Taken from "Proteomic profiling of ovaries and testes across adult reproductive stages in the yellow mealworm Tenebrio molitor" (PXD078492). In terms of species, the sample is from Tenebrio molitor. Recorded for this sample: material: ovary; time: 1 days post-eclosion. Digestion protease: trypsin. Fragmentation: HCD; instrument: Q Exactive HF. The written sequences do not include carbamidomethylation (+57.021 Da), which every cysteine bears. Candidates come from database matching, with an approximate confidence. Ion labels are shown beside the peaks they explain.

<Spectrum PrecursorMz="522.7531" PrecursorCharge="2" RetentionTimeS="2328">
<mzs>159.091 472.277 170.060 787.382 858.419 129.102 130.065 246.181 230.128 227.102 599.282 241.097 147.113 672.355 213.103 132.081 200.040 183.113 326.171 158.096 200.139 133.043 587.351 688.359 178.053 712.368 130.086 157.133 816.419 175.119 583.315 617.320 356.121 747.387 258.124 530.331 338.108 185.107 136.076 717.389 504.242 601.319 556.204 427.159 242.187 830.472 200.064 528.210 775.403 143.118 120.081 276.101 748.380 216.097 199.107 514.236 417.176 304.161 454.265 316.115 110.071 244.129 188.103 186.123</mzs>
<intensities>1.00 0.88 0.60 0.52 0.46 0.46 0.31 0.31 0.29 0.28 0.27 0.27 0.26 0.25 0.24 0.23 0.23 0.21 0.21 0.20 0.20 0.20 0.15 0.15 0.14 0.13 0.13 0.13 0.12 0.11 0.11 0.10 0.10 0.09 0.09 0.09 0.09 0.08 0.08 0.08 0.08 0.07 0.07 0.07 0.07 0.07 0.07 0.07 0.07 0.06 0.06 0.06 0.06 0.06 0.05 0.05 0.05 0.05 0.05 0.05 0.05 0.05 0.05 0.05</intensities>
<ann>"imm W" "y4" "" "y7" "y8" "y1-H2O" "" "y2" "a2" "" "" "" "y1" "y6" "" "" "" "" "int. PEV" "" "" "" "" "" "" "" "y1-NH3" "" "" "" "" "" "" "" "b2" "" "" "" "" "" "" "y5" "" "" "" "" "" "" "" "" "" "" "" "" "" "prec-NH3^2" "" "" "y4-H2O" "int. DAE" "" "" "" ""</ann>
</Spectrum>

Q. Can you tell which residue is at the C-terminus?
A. K (lysine).

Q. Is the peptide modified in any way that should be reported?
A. No modification to report.

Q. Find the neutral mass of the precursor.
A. It comes to 1043.492 Da, via (m/z − 1.00728) × 2.

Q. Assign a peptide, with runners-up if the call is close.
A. WADAEPEVK (0.99)

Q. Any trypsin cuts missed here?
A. No.